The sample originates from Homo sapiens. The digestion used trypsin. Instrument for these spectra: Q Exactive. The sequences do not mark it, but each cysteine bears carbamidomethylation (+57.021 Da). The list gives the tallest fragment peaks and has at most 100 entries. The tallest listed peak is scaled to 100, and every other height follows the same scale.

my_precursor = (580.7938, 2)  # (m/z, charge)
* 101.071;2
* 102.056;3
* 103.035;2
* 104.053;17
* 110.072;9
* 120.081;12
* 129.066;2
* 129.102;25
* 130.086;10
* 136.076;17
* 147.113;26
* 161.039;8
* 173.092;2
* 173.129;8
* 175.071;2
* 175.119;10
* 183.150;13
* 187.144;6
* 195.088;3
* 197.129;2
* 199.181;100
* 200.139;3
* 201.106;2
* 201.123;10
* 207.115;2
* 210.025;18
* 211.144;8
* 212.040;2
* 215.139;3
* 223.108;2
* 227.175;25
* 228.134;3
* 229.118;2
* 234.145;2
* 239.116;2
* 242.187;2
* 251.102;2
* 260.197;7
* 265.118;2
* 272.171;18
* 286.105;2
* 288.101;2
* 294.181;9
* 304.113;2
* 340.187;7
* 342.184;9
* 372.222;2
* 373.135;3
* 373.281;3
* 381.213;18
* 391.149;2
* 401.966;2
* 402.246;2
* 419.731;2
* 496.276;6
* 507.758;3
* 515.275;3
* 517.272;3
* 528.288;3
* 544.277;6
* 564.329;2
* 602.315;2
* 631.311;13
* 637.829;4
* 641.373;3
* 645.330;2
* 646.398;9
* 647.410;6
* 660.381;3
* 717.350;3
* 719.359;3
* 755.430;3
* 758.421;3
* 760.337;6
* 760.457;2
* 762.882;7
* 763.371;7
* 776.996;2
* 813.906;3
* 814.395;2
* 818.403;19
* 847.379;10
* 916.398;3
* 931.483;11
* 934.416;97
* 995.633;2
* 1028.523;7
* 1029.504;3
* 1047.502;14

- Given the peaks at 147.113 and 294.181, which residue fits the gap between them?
  Measured gap 147.068 versus residue mass 147.068: a match to phenylalanine (F).

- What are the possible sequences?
  IISSESYSFK
Confidence in the match: very strong, 99%

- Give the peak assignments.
  y1	147.113
y2	294.181
y3	381.213
y4	544.277
y5	631.311
y7	847.379
y8	934.416
y9	1047.502
b2	227.175
y1-H2O	129.102
y1-NH3	130.086
y8-H2O	916.398
a2	199.181
int IS-CO	173.129
int SS	175.071
int IS	201.123
int SY-CO	223.108
int SY	251.102
int SSE-H2O	286.105
int SSE	304.113
int SSES	391.149
immonium E	102.056
immonium F	120.081
immonium Y	136.076

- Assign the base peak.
  Peak at m/z 199.181, assigned a2: the first 2 residues (II), charge 1+, minus CO.